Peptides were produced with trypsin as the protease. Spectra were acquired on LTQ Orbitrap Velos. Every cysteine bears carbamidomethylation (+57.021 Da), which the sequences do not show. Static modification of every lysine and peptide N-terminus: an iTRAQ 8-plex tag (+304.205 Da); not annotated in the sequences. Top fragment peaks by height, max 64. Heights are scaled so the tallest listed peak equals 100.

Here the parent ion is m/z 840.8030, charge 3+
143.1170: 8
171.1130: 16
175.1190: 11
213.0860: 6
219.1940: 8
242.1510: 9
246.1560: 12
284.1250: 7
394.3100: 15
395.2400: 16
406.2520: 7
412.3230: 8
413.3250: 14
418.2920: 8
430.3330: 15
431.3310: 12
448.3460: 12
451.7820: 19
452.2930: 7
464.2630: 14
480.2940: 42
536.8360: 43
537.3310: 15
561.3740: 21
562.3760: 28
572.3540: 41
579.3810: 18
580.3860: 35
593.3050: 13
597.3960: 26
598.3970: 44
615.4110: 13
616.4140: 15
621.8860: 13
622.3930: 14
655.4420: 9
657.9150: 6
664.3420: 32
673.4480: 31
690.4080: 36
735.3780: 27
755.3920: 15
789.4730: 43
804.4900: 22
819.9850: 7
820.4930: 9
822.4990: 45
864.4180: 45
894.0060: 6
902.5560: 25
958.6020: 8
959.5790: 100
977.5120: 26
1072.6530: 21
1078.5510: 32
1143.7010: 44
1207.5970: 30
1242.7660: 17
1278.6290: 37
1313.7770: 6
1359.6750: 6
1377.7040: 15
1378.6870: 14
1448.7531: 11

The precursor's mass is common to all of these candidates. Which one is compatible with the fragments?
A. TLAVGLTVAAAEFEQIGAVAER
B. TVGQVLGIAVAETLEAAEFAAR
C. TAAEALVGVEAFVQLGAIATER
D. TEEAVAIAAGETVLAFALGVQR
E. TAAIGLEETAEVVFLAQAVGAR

TVGQVLGIAVAETLEAAEFAAR, candidate B. How many b and y ions match? 1 for A, 20 for B, 1 for C, 5 for D and 2 for E.

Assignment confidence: 0.99
Peak labels:
- int(LG-CO), 143.1170
- int(LG), 171.1130
- y1, 175.1190
- int(GIA), 242.1510
- y2, 246.1560
- y4, 464.2630
- y5, 593.3050
- y6, 664.3420
- b4, 690.4080
- y7, 735.3780
- b5, 789.4730
- y8, 864.4180
- b6, 902.5560
- b7, 959.5790
- y9, 977.5120
- b8, 1072.6530
- y10, 1078.5510
- b9, 1143.7010
- y11, 1207.5970
- b10, 1242.7660
- y12, 1278.6290
- y13-H2O, 1359.6750
- y13, 1377.7040
- y14, 1448.7531